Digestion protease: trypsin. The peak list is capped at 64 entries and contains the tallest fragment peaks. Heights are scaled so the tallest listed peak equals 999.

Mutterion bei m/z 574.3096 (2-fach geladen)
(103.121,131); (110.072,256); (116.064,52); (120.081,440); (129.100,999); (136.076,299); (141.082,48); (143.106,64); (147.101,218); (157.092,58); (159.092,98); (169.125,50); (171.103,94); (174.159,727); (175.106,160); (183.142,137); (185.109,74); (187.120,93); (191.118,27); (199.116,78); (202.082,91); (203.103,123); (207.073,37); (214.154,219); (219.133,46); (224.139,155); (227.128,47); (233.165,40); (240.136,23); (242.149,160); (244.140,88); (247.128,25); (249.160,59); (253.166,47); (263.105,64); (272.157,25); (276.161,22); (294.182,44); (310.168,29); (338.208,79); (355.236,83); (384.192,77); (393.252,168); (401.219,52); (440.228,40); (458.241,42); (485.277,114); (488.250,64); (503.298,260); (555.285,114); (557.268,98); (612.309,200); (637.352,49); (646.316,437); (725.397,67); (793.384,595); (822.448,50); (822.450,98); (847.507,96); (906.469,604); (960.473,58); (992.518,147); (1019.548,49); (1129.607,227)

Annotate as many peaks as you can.
401.219 → y3 +PER
488.250 → y4 +S
646.316 → y6 +AS
793.384 → y7 +F
906.469 → y8 +L
1019.548 → y9 +L
242.149 → b2 +QL
355.236 → b3 +L
384.192 → y3-NH3
557.268 → y5-H2O
224.139 → b2-H2O
338.208 → b3-NH3
485.277 → b4-NH3
214.154 → a2
120.081 → imm F

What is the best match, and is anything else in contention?
QLLFASSPER (confidence 99%)

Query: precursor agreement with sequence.
The calculated m/z comes out at 574.3089, for an error of +1.2 ppm.

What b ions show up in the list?
b2 and b3.